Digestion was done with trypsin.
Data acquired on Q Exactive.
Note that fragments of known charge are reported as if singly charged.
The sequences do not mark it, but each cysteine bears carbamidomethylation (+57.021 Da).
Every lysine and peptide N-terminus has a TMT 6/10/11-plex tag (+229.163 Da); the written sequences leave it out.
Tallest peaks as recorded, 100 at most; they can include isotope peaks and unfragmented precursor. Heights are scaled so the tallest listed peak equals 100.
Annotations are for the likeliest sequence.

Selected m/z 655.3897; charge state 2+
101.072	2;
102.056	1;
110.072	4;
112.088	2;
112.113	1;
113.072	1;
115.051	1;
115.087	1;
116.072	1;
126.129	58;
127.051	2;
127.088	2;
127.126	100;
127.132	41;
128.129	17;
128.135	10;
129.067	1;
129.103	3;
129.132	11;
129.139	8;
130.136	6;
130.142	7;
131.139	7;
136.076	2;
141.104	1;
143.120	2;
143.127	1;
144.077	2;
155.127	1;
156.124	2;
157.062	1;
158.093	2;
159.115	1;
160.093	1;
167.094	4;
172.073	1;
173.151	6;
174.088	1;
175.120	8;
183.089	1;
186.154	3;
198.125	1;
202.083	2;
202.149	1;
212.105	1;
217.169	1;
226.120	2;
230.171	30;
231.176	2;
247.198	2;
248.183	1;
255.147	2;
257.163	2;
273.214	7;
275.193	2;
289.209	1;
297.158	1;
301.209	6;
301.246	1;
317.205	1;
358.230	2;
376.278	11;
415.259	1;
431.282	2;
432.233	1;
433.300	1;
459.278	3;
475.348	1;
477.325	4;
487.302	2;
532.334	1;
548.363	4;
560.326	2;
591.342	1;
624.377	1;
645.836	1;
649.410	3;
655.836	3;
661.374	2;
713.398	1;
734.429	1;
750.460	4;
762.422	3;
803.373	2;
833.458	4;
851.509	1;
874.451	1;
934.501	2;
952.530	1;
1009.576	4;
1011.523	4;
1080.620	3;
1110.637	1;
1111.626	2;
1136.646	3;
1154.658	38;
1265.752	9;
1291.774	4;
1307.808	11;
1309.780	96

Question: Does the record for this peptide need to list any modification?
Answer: None to report.

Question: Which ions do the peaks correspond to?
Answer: 376.278 [y1 +K], 477.325 [y2 +T], 548.363 [y3 +A], 649.410 [y4 +T], 750.460 [y5 +T], 851.509 [y6 +T], 1009.576 [y8 +GT], 301.209 [b1 +A], 358.230 [b2 +G], 459.278 [b3 +T], 560.326 [b4 +T], 661.374 [b5 +T], 762.422 [b6 +T], 833.458 [b7 +A], 934.501 [b8 +T], 273.214 [a1], 431.282 [a3], 532.334 [a4], 734.429 [a6], 1309.780 [precursor], 230.171 [cleaved tag], 126.129 [reporter], 127.126 [reporter], 127.132 [reporter], 128.129 [reporter], 128.135 [reporter], 129.132 [reporter], 129.139 [reporter], 130.136 [reporter], 130.142 [reporter], 131.139 [reporter], 231.176 [cleaved tag isotope]

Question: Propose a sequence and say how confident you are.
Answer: AGTTTTATK [99%]

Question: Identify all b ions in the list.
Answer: b1, b2, b3, b4, b5, b6, b7 and b8.

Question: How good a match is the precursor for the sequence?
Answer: Error in ppm: -0.5 (calculated m/z 655.3900).

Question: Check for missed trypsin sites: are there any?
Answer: None present.